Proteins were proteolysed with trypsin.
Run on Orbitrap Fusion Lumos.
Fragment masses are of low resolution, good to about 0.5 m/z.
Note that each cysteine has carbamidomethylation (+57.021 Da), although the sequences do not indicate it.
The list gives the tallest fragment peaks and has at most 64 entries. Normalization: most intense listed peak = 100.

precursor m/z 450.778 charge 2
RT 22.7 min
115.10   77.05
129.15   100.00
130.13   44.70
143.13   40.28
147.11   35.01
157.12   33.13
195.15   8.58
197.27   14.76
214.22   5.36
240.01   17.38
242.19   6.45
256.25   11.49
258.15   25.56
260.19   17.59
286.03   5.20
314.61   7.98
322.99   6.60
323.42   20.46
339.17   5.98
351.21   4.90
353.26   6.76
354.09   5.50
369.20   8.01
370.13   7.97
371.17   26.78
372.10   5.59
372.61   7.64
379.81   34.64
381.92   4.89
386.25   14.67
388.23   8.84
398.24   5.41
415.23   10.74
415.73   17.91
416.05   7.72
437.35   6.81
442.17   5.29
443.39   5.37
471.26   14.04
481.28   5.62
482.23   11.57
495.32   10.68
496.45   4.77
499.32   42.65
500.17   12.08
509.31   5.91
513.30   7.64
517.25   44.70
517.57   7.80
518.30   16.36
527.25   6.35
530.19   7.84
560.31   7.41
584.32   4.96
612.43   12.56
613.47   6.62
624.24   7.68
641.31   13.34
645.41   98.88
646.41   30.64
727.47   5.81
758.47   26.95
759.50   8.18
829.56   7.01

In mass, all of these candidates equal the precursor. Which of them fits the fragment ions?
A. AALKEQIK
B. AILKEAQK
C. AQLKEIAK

A: AALKEQIK. Matched b and y ions per candidate: 14 for A, 3 for B and 5 for C.

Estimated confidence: 99%
Fragment assignments:
  147.11 y1
  260.19 y2
  388.23 y3
  517.25 y4
  645.41 y5
  323.42 y5++
  758.47 y6
  379.81 y6++
  829.56 y7
  415.73 y7++
  143.13 b2
  256.25 b3
  513.30 b5
  641.31 b6
  129.15 y1-H2O
  242.19 y2-H2O
  495.32 b5-H2O
  624.24 b6-NH3
  115.10 a2
  496.45 b5-H2O iso1
  646.41 y5 iso1
  759.50 y6 iso1